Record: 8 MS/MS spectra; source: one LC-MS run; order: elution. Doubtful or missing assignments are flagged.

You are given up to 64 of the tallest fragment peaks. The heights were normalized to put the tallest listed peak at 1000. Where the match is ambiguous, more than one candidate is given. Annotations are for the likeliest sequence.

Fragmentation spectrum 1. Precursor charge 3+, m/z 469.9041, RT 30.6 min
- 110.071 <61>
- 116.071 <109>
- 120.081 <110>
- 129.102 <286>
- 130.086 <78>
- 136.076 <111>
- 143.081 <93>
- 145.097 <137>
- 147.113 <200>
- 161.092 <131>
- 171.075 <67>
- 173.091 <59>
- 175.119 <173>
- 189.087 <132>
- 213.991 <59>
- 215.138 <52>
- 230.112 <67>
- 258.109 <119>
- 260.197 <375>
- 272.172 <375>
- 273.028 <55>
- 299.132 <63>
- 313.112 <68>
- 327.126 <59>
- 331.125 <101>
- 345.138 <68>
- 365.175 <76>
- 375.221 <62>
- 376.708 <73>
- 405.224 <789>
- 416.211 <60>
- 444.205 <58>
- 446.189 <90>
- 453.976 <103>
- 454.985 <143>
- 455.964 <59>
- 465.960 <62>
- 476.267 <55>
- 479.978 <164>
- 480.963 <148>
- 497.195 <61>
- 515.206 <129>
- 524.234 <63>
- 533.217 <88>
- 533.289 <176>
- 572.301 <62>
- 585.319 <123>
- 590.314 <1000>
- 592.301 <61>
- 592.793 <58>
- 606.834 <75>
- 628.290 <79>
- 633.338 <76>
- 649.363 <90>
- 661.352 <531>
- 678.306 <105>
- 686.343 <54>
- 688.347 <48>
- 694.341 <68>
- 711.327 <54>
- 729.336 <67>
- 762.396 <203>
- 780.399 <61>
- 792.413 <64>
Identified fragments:
m/z 147.11: y1+
m/z 260.20: y2+
m/z 375.22: y3+
m/z 476.27: y4+
m/z 533.29: y5+
m/z 590.31: y6+
m/z 661.35: y7+
m/z 762.40: y8+
m/z 189.09: b2+
m/z 446.19: b4+
m/z 533.22: b5+
m/z 129.10: y1-H2O+
m/z 130.09: y1-NH3+
m/z 572.30: y6-H2O+
m/z 171.08: b2-H2O+
m/z 299.13: b3-H2O+
m/z 515.21: b5-H2O+
m/z 628.29: b6-H2O+
m/z 729.34: b7-H2O+
m/z 161.09: a2+
m/z 145.10: int TA-CO
m/z 173.09: int TA
m/z 215.14: int LT
m/z 230.11: int TQ
m/z 258.11: int QE
m/z 331.13: int GGTD
m/z 345.14: int QES
Possible identities:
1) STQESLTAGGTDLK: 99%
Calculated monoisotopic mass: 1406.6889 Da | Matched intensity: 52% | Stretches of unproven order: S1-T2, Q3-E4

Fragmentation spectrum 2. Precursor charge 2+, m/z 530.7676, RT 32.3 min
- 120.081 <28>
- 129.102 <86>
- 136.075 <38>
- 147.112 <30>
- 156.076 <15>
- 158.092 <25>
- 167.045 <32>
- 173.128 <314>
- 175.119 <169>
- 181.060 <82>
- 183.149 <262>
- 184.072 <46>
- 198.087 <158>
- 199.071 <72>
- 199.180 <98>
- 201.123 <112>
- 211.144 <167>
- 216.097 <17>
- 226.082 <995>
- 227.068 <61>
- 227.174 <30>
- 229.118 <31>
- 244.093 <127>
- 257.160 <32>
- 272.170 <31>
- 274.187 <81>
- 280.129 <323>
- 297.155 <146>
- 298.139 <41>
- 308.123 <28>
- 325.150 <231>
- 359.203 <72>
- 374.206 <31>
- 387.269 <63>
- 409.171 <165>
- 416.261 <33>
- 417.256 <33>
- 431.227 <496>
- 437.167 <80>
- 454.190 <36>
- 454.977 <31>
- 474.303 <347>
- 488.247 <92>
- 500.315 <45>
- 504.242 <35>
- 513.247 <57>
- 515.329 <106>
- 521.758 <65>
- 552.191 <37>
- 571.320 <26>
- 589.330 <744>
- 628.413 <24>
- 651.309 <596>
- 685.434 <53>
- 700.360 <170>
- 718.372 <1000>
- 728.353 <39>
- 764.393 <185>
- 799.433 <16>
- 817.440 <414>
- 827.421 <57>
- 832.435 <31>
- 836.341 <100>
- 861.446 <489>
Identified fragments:
m/z 175.12: y1+
m/z 274.19: y2+
m/z 387.27: y3+
m/z 474.30: y4+
m/z 589.33: y5+
m/z 718.37: y6+
m/z 817.44: y7+
m/z 244.09: b2+
m/z 158.09: y1-NH3+
m/z 257.16: y2-NH3+
m/z 571.32: y5-H2O+
m/z 700.36: y6-H2O+
m/z 799.43: y7-H2O+
m/z 226.08: b2-H2O+
m/z 227.07: b2-NH3+
m/z 325.15: b3-H2O+
m/z 454.19: b4-H2O+
m/z 216.10: a2+
m/z 521.76: prec-H2O++
m/z 173.13: int SI-CO
m/z 201.12: int SI
m/z 229.12: int VE
Possible identities:
1) (+42.01)-SNVEDSIVR: 99%
Calculated monoisotopic mass: 1059.5197 Da | Matched intensity: 52% | Stretches of unproven order: S1-N2

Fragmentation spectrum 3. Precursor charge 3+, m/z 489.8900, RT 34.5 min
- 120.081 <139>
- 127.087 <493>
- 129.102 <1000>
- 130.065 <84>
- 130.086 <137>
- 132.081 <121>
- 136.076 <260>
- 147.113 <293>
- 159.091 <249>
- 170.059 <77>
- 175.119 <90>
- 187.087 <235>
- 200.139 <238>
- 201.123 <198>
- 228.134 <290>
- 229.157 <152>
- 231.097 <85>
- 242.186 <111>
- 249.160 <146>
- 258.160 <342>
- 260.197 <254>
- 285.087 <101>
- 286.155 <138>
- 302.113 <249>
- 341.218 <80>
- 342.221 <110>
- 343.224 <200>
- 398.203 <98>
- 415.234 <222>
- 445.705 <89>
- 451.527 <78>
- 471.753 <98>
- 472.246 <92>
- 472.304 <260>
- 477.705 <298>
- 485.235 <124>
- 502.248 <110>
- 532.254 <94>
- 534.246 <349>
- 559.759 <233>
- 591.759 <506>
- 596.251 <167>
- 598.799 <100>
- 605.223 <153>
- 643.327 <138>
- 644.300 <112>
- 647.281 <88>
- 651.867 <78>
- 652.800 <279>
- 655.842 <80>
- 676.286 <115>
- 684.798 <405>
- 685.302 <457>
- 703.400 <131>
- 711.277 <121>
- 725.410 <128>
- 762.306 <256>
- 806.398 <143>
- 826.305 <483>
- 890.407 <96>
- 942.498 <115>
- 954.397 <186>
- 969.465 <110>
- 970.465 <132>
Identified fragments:
m/z 147.11: y1+
m/z 596.25: y5+
m/z 711.28: y6+
m/z 826.31: y7+
m/z 954.40: y8+
m/z 477.71: y8++
m/z 534.25: y9++
m/z 591.76: y10++
m/z 684.80: y11++
m/z 286.16: b2+
m/z 129.10: y1-H2O+
m/z 130.09: y1-NH3+
m/z 532.25: y5-CH4SO+
m/z 647.28: y6-CH4SO+
m/z 762.31: y7-CH4SO+
m/z 890.41: y8-CH4SO+
m/z 445.71: y8-CH4SO++
m/z 502.25: y9-CH4SO++
m/z 559.76: y10-CH4SO++
m/z 652.80: y11-CH4SO++
m/z 676.29: y11-NH3++
m/z 258.16: a2+
m/z 159.09: imm W
m/z 685.30: y11++ 13C
Possible identities:
1) VWDLKDDGNM(+15.99)MK: 50%
2) VWDLKDDGNMM(+15.99)K: 50%
These differ only in where the modification sits.

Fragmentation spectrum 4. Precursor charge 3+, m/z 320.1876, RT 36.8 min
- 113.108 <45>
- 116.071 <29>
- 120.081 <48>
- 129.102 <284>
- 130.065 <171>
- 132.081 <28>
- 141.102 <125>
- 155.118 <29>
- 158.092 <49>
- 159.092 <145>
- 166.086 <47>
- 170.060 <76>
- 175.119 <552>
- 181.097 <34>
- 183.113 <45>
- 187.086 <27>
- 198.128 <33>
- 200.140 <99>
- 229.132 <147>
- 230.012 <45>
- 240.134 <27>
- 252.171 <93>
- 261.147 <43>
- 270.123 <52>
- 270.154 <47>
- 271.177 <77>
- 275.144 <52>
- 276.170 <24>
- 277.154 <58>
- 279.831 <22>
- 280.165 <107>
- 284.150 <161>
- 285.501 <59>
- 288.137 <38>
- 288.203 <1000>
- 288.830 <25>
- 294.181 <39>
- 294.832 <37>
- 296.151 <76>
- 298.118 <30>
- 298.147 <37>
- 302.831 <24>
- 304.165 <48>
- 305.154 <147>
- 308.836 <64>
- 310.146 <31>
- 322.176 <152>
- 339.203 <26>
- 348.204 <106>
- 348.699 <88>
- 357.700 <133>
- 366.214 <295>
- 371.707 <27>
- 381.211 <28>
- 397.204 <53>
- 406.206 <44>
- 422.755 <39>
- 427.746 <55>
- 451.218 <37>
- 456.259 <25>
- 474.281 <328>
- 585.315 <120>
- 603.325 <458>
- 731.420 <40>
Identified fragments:
m/z 175.12: y1+
m/z 288.20: y2+
m/z 474.28: y3+
m/z 603.33: y4+
m/z 731.42: y5+
m/z 366.21: y5++
m/z 422.76: y6++
m/z 158.09: y1-NH3+
m/z 271.18: y2-NH3+
m/z 229.13: y3-NH3++
m/z 585.32: y4-H2O+
m/z 357.70: y5-NH3++
m/z 339.20: b3-NH3+
m/z 200.14: a2+
m/z 159.09: imm W
Possible identities:
1) NLKEWLR: 99%
Calculated monoisotopic mass: 957.5396 Da | Matched intensity: 54% | Stretches of unproven order: none

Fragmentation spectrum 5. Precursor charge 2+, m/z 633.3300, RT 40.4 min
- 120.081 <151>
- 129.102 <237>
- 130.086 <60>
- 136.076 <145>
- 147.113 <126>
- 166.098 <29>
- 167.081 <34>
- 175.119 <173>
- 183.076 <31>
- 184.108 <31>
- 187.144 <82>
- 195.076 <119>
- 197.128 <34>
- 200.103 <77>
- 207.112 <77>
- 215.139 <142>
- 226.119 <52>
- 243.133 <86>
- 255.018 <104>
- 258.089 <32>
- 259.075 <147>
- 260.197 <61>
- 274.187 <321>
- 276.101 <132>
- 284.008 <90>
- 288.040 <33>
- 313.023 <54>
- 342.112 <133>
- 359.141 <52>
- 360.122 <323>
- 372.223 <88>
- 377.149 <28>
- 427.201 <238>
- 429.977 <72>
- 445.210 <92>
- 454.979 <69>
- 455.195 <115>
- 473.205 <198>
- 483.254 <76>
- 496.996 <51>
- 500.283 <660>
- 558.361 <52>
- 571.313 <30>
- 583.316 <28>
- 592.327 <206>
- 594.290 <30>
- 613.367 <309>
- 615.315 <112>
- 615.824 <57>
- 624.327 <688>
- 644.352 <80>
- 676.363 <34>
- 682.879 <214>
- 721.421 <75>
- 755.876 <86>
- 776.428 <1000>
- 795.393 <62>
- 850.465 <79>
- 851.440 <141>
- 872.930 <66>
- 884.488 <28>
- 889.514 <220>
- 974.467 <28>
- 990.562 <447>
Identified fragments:
m/z 175.12: y1+
m/z 274.19: y2+
m/z 500.28: y4+
m/z 613.37: y5+
m/z 776.43: y6+
m/z 889.51: y7+
m/z 990.56: y8+
m/z 276.10: b2+
m/z 377.15: b3+
m/z 483.25: y4-NH3+
m/z 258.09: b2-H2O+
m/z 259.08: b2-NH3+
m/z 359.14: b3-H2O+
m/z 360.12: b3-NH3+
m/z 473.21: b4-NH3+
m/z 974.47: b8-H2O+
m/z 624.33: prec-H2O++
m/z 187.14: int TI-CO
m/z 197.13: int TI-H2O
m/z 215.14: int TI
m/z 136.08: imm Y
Possible identities:
1) QM(+15.99)TIYLPEVR: 99%
Calculated monoisotopic mass: 1264.6486 Da | Matched intensity: 59% | Stretches of unproven order: Q1-M2, P7-E8

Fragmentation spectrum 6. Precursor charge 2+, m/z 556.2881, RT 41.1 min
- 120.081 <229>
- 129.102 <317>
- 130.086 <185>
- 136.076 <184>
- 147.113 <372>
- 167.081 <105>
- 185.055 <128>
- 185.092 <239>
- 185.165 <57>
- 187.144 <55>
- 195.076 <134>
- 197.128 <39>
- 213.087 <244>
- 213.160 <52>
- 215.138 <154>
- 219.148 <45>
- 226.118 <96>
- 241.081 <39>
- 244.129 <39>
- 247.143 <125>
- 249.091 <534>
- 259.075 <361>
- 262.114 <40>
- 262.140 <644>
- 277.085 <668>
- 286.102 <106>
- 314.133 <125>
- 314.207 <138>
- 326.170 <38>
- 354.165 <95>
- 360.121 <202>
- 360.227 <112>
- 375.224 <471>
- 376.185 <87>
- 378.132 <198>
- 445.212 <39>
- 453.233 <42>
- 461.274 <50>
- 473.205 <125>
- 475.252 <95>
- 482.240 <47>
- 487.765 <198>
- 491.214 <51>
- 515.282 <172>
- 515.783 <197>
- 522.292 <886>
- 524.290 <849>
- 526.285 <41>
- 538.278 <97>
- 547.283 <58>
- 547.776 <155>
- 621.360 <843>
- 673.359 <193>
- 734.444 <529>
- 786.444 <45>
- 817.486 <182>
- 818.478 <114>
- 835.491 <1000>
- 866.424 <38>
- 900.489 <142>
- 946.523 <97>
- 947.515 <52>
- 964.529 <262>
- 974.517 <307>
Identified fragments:
m/z 147.11: y1+
m/z 262.14: y2+
m/z 375.22: y3+
m/z 522.29: y4+
m/z 621.36: y5+
m/z 734.44: y6+
m/z 835.49: y7+
m/z 964.53: y8+
m/z 277.09: b2+
m/z 378.13: b3+
m/z 491.21: b4+
m/z 129.10: y1-H2O+
m/z 130.09: y1-NH3+
m/z 244.13: y2-H2O+
m/z 817.49: y7-H2O+
m/z 946.52: y8-H2O+
m/z 947.52: y8-NH3+
m/z 213.09: b2-CH4SO+
m/z 259.08: b2-H2O+
m/z 314.13: b3-CH4SO+
m/z 360.12: b3-H2O+
m/z 473.21: b4-H2O+
m/z 526.29: b5-CH4SO+
m/z 673.36: b6-CH4SO+
m/z 786.44: b7-CH4SO+
m/z 249.09: a2+
m/z 524.29: prec-CH4SO++
m/z 547.28: prec-H2O++
m/z 547.78: prec-NH3++
m/z 185.17: int IV-CO
m/z 187.14: int TI-CO
m/z 197.13: int TI-H2O
m/z 213.16: int IV
m/z 215.14: int TI
m/z 219.15: int VF-CO
m/z 247.14: int VF
m/z 314.21: int TIV
m/z 360.23: int IVF
m/z 376.19: int FLD
m/z 461.27: int TIVF
m/z 475.25: int VFLD
m/z 120.08: imm F
Possible identities:
1) M(+15.99)ETIVFLDK: 99%
Calculated monoisotopic mass: 1110.5631 Da | Matched intensity: 81% | Stretches of unproven order: none

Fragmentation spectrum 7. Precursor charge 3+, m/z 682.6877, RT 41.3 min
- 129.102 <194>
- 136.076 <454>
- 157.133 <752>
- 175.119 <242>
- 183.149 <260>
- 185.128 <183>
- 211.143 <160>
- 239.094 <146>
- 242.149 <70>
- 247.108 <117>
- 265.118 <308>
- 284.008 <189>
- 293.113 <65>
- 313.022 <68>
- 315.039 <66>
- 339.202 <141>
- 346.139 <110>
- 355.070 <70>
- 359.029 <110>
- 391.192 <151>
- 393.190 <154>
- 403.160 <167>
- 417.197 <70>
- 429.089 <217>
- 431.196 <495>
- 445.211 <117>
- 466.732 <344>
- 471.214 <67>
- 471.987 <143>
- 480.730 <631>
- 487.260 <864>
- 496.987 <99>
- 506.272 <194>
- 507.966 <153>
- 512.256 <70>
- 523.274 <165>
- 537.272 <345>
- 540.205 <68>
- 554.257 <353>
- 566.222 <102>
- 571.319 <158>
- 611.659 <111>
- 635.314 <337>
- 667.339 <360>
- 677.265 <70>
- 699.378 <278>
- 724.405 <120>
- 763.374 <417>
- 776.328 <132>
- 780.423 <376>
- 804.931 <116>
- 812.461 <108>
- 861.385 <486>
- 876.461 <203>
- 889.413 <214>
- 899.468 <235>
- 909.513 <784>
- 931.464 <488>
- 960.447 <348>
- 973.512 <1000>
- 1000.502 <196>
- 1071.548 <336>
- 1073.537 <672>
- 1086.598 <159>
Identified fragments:
m/z 175.12: y1+
m/z 393.19: y3+
m/z 506.27: y4+
m/z 635.31: y5+
m/z 763.37: y6+
m/z 876.46: y7+
m/z 973.51: y8+
m/z 487.26: y8++
m/z 1086.60: y9+
m/z 931.46: y16++
m/z 185.13: b2+
m/z 242.15: b3+
m/z 861.39: b8+
m/z 431.20: b8++
m/z 960.45: b9+
m/z 480.73: b9++
m/z 1073.54: b10+
m/z 537.27: b10++
m/z 571.32: y5-CH4SO+
m/z 699.38: y6-CH4SO+
m/z 812.46: y7-CH4SO+
m/z 909.51: y8-CH4SO+
m/z 899.47: y16-CH4SO++
m/z 157.13: a2+
m/z 183.15: int LP-CO
m/z 211.14: int LP
m/z 339.20: int PLQ
Possible identities:
1) AIGTEHDHVLPLQELAM(+15.99)R: 99%
Calculated monoisotopic mass: 2045.0364 Da | Matched intensity: 62% | Stretches of unproven order: A1-I2, T4-H8, A16-M17

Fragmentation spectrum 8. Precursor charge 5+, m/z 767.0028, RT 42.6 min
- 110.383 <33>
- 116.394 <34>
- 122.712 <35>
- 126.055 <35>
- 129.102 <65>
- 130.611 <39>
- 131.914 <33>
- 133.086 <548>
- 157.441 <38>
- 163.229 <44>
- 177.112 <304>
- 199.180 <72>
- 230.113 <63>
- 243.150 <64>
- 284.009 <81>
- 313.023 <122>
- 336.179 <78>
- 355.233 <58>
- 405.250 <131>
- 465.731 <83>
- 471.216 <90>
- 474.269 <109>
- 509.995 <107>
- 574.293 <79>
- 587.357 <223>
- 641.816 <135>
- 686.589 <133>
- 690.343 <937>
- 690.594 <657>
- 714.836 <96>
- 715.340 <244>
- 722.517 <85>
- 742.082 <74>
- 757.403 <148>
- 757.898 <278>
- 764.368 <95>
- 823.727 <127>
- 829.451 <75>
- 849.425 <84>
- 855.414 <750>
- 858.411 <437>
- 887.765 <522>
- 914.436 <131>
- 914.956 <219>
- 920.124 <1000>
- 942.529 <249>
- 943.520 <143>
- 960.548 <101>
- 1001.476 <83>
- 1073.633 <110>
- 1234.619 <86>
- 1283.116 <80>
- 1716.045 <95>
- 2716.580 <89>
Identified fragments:
m/z 714.84: y12++
m/z 764.37: y13++
m/z 858.41: y15++
m/z 914.96: y16++
m/z 855.41: y23+++
m/z 887.77: y24+++
m/z 920.12: y25+++
m/z 355.23: b3+
m/z 960.55: b9+
m/z 1073.63: b10+
m/z 129.10: y1-H2O+
m/z 942.53: b9-H2O+
m/z 943.52: b9-NH3+
m/z 199.18: a2+
m/z 405.25: int PPPL
m/z 574.29: int PPPPQG
Possible identities:
1) IIQNPPPLSLPPPPQGPMQLSTVGHGDRDHEHLQK: 90%
Calculated monoisotopic mass: 3829.9686 Da | Matched intensity: 42% | Stretches of unproven order: I1-Q3, N4-S9, P13-Q19, S21-T22, G24-K35

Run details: The analysed material came from Homo sapiens. The digest was prepared with trypsin. Which fragmentation method? HCD.